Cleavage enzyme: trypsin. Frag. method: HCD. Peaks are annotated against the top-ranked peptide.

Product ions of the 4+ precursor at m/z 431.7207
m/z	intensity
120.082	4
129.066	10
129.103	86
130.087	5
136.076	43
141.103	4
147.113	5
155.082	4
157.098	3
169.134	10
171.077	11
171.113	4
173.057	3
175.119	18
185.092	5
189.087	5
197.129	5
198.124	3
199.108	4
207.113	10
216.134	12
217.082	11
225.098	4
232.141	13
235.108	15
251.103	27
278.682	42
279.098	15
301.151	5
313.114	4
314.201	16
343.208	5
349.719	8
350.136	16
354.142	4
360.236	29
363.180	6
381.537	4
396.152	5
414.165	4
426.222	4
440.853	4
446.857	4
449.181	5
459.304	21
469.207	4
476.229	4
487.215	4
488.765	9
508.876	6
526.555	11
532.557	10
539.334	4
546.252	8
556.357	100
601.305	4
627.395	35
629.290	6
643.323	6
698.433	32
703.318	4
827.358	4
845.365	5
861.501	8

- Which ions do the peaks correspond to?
  175.119 y(1), 232.141 y(2), 360.236 y(3), 459.304 y(4), 556.357 y(5), 278.682 y(5)++, 627.395 y(6), 314.201 y(6)++, 698.433 y(7), 349.719 y(7)++, 861.501 y(8), 488.765 y(9)++, 216.134 b(2), 546.252 b(6), 343.208 y(3)-NH3, 539.334 y(5)-NH3, 198.124 b(2)-H2O, 199.108 b(2)-NH3, 629.290 b(7)-H2O, 845.365 b(9)-H2O, 169.134 int PV-CO, 173.057 int DG, 189.087 int TD-CO, 197.129 int PV, 207.113 int YA-CO, 217.082 int TD, 235.108 int YA, 251.103 int DY-CO, 279.098 int DY, 350.136 int DYA, 136.076 imm. Y

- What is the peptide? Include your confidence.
  SKTDGGTTDYAAPVKGR (confidence 98%)

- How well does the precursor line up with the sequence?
  The calculated m/z is 431.7207, so the error is 0.0 ppm.